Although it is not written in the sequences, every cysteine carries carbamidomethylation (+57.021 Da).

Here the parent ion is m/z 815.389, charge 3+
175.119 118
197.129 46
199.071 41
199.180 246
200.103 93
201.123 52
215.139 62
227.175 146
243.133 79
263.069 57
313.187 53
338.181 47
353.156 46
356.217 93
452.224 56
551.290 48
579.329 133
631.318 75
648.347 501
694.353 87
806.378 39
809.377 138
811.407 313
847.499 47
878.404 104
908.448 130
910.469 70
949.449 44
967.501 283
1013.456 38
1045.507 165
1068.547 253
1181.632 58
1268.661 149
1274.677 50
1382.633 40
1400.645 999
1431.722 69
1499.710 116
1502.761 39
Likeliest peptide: M(+15.99)DN(+0.98)GLIGSHAYSLTGVYPVNYR, 85%
Mods: oxidation on M1 and deamidation on N3
Intensity explained: 58%
Bonds covered: 14 of 21
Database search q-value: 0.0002
Residues whose order the peaks leave open: M1-D2, N3-H9
Labelled peaks:
ion	m/z
y1	175.119
internal PV	197.129
b2-CH4SO	199.071
internal LI-CO	199.180
internal SL	201.123
internal LT	215.139
internal LI	227.175
b2	263.069
y2	338.181
internal GSHA	353.156
y3	452.224
y4	551.290
y5-NH3	631.318
y5	648.347
parent-H2O³⁺	809.377
y6	811.407
b9-CH4SO	878.404
y7	910.469
y8	967.501
y9	1068.547
y10	1181.632
y11	1268.661
y12	1431.722
y13	1502.761

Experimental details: Source organism: Schistosoma mansoni. Sample details: material: male posterior third (back end); time: adult, 45 days after mouse infection; sex: male. Enzyme: trypsin.